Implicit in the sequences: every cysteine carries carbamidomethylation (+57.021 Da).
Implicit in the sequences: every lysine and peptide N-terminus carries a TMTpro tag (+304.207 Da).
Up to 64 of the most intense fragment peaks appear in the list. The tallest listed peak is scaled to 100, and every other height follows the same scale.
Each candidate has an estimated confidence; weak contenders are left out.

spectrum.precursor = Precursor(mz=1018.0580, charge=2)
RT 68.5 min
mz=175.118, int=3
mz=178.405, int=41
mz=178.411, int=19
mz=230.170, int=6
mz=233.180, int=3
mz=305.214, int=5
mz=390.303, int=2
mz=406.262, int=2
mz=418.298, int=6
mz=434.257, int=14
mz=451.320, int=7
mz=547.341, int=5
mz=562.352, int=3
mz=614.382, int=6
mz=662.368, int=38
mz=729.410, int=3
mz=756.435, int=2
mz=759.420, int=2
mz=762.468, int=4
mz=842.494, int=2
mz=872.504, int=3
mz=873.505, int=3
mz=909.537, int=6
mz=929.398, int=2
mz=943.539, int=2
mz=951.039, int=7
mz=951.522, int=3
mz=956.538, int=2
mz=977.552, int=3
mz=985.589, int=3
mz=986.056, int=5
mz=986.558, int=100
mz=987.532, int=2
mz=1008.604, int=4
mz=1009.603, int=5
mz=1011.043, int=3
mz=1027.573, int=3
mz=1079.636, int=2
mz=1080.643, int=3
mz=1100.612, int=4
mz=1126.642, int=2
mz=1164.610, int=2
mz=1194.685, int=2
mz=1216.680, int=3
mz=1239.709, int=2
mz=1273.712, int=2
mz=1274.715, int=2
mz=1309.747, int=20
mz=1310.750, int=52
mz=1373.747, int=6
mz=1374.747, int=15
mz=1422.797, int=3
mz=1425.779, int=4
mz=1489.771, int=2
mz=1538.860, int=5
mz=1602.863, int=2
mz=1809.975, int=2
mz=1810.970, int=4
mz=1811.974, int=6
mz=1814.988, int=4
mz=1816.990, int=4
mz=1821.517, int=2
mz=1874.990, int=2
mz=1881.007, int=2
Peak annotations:
175.118 → y1
1373.747 → y12
434.257 → b1
547.341 → b2
662.368 → b3
759.420 → b4
872.504 → b5
985.589 → b6
756.435 → y7-CH4SO
1309.747 → y12-CH4SO
406.262 → a1
986.056 → prec-CH4SO++
305.214 → cleaved tag
873.505 → b5 isotope
Possible peptides: {"ELDPILTEVTLM(+15.99)NAR": "secure"}
Precursor mass error: +1.1 ppm; Explained intensity: 23%; Cleavages seen: 7 of 14; Precursor neutral mass: 2034.101 Da; Order taken from the database: T7-A14

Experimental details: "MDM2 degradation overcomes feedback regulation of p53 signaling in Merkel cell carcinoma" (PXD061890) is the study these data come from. The sample was taken from Homo sapiens. Enzyme used for proteolysis: trypsin. Acquired on Orbitrap Fusion Lumos with HCD.